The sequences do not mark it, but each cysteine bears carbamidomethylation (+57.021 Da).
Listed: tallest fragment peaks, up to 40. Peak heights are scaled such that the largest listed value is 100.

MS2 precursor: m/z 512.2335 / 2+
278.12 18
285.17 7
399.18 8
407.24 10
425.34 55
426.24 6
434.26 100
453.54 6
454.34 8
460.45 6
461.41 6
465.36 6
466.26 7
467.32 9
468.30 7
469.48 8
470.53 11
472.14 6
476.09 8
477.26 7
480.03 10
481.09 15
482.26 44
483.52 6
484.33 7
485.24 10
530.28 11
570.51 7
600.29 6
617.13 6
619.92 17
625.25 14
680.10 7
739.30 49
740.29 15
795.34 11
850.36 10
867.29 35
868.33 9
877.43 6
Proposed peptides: {"GVQNMSEMK": "99%"}
Formula: C40H70N12O15S2
Calculated mass: 1022.4525 Da
Matched intensity: 60%
Cleavages seen: 7 of 8
Protein: Elongation factor 2 (TCDM_01229, V5DRS6)
Residues: 656-664
Protein's organism: Trypanosoma cruzi
Precursor neutral mass: 1022.452 Da
Fragment annotation: 434.26 [y7(2+)]; 425.34 [y7-18(2+)]; 739.30 [y6]; 867.29 [y7]; 278.12 [y2]; 740.29 [y6+i]; 625.25 [y5]; 530.28 [b5]; 407.24 [y3]; 850.36 [y7-17]; 868.33 [y7+i]; 399.18 [b4]; 285.17 [b3]; 877.43 [b8]; 617.13 [b6]; 600.29 [b6-17]

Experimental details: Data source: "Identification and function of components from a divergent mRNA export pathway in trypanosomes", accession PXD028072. The analysed material came from Trypanosoma cruzi Dm28c. Conditions of this sample: strain: Dm28c; genotype: wild type. Digestion of the proteins employed trypsin. The measurements were made on LTQ Orbitrap XL ETD. Expect fragment mass errors of up to 0.5 m/z.